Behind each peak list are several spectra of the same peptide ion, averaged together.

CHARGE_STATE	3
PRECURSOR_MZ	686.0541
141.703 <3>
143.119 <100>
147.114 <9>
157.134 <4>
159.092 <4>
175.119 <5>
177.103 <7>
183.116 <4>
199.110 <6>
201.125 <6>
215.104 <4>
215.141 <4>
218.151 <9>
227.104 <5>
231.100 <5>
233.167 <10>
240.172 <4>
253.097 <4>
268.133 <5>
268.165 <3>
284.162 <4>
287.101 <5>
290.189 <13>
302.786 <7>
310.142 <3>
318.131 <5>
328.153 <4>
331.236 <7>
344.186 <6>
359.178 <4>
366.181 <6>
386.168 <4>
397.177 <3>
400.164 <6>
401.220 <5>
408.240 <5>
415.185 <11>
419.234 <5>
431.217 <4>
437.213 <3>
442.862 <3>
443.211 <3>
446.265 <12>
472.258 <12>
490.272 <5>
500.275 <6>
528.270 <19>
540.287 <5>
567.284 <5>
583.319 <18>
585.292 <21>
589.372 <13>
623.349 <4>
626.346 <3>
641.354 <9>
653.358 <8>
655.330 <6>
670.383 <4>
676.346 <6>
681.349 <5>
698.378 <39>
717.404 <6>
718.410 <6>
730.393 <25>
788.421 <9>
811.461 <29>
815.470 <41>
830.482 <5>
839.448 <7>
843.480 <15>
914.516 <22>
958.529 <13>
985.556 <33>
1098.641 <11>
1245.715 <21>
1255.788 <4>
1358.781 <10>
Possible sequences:
  (+57.02)-LPSTELIFIAALFHDIAK - near certain
Mods: carbamidomethylation on the N-terminus
Theoretical neutral mass: 2055.1405 Da
Backbone bonds with an ion: 14 of 17
From protein: Bifunctional uridylyltransferase/uridylyl-removing enzyme (glnD, P27249)
Position in protein: 501-518
Stretches of unproven order: L1-P2, S3-E5
Fragment assignments: 143.12 -> a1; 698.38 -> b6; 985.56 -> y9; 811.46 -> b7; 730.39 -> y6; 914.52 -> y8; 1245.72 -> y11; 585.29 -> b5; 528.27 -> int(PSTEL); 583.32 -> y5; 843.48 -> y7; 958.53 -> b8; 446.27 -> y4; 1098.64 -> y10; 415.19 -> int(PSTE); 1358.78 -> y12; 218.15 -> y2; 641.35 -> int(PSTELI); 147.11 -> y1; 331.24 -> y3; 366.18 -> int(HDI); 344.19 -> int(TEL); 400.16 -> int(FHD); 201.13 -> y2-NH3; 231.10 -> int(TE); 318.13 -> int(STE); 567.28 -> b5-H2O; 431.22 -> int(STEL); 240.17 -> a2; 670.38 -> a6; 623.35 -> y11(2+); 253.10 -> int(HD); 268.17 -> b2; 437.21 -> int(HDIA)

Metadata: Source organism: Escherichia coli. How were the ions fragmented? By HCD.